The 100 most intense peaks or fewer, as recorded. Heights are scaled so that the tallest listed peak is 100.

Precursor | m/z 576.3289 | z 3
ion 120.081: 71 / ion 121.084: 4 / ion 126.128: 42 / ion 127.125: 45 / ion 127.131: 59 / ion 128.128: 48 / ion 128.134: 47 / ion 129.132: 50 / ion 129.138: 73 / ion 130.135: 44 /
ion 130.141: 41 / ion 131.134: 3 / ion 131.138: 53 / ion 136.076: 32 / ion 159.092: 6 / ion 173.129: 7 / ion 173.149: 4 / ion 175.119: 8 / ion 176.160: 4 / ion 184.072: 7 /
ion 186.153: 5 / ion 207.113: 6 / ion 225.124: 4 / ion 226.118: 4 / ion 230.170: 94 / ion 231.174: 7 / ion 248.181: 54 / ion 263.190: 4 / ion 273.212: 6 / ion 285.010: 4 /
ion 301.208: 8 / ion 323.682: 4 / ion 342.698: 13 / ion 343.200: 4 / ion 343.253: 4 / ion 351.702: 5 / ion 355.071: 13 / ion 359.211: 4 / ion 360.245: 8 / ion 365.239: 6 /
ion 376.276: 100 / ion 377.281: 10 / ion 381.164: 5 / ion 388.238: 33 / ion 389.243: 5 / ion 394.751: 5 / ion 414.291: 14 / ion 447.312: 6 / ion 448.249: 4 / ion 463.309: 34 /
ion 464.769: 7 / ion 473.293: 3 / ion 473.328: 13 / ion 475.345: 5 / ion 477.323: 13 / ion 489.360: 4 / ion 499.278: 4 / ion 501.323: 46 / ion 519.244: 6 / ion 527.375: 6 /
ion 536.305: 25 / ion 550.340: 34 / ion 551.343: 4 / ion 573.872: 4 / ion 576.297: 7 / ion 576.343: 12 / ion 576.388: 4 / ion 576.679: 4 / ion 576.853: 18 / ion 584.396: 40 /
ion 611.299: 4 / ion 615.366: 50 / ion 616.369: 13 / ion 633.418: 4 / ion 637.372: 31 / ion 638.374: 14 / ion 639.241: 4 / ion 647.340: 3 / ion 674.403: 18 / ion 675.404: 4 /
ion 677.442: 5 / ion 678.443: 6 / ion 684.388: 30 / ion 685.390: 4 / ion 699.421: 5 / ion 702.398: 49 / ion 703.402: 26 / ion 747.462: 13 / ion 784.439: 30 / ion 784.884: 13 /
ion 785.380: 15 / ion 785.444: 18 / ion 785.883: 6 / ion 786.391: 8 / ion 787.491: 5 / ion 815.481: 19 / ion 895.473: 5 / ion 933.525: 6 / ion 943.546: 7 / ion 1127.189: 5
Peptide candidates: {"(tmt)-SAINSLQFSSSK(tmt)": "99%"}
Mods: a TMT 6/10/11-plex tag on the N-terminus and a TMT 6/10/11-plex tag on K12
Matched intensity: 72%
Identified fragments:
| m/z | ion |
|---|---|
| 120.081 | imm F |
| 121.084 | imm F iso1 |
| 126.128 | tag reporter |
| 127.125 | tag reporter |
| 127.131 | tag reporter |
| 128.128 | tag reporter |
| 128.134 | tag reporter |
| 129.132 | tag reporter |
| 129.138 | tag reporter |
| 130.135 | tag reporter |
| 130.141 | tag reporter |
| 131.134 | tag reporter |
| 131.138 | tag reporter |
| 230.170 | intact tag |
| 231.174 | intact tag iso1 |
| 360.245 | a2 |
| 376.276 | y1 |
| 377.281 | y1 iso1 |
| 388.238 | b2 |
| 389.243 | b2 iso1 |
| 463.309 | y2 |
| 473.328 | a3 |
| 501.323 | b3 |
| 550.340 | y3 |
| 551.343 | y3 iso1 |
| 615.366 | b4 |
| 616.369 | b4 iso1 |
| 637.372 | y4 |
| 638.374 | y4 iso1 |
| 674.403 | a5 |
| 675.404 | a5 iso1 |
| 684.388 | b5-H2O |
| 685.390 | b5-H2O iso1 |
| 702.398 | b5 |
| 703.402 | b5 iso1 |
| 784.439 | y5 |
| 785.444 | y5 iso1 |
| 787.491 | a6 |
| 815.481 | b6 |
| 895.473 | y6-NH3 |
| 943.546 | b7 |

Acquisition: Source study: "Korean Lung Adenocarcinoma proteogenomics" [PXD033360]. The sample was taken from Homo sapiens. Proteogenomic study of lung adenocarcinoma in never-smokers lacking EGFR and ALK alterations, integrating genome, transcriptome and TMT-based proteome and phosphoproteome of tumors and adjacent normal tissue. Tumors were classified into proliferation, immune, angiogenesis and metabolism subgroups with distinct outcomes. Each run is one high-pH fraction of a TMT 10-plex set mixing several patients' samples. Sample details: material: lung tissue; clinical group: never-smoker lung adenocarcinoma without EGFR or ALK alteration; extract: tryptic peptides, high-pH reversed-phase fraction, global proteome; fraction: 16. Proteolysis: trypsin. These are HCD spectra acquired on Q Exactive.